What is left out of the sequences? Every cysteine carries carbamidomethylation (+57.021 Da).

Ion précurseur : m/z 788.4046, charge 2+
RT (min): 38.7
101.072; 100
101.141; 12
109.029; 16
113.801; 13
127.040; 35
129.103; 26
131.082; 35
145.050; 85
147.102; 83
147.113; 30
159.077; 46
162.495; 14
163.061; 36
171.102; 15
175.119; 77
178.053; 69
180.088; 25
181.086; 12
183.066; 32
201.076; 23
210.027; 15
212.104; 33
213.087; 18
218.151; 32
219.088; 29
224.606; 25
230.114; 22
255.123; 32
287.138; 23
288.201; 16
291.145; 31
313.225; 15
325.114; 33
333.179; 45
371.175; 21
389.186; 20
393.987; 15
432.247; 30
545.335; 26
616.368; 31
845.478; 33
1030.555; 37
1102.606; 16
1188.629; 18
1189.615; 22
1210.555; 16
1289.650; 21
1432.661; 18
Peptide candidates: {"SAQTSANATQALVDAK": "99%"}
Modified residues: none | Monoisotopic mass: 1574.7900 Da | Error: +2.9 ppm | Share of listed intensity explained: 35% | Bonds covered: 11 of 15 | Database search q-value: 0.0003 | Observed mass: 1574.795 Da | Termini: one end was not made by the enzyme | Order taken from the database: S1-A2, S5-A6, N7-A8, T9-Q10
Matched peaks: {"imm Q": 101.072, "y1-H2O": 129.103, "a2": 131.082, "y1": 147.113, "b2": 159.077, "y2": 218.151, "b3": 287.138, "y3": 333.179, "y4": 432.247, "y5": 545.335, "y6": 616.368, "y8": 845.478, "y10": 1030.555, "y12": 1188.629}

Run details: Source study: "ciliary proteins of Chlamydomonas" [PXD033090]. The origin of the sample is Chlamydomonas reinhardtii. Sample details: strain: 21gr (CC-1690, mt+); genotype: wild type; material: cilia. The digest was prepared with trypsin. Acquisition details: instrument Q Exactive HF, fragmentation HCD.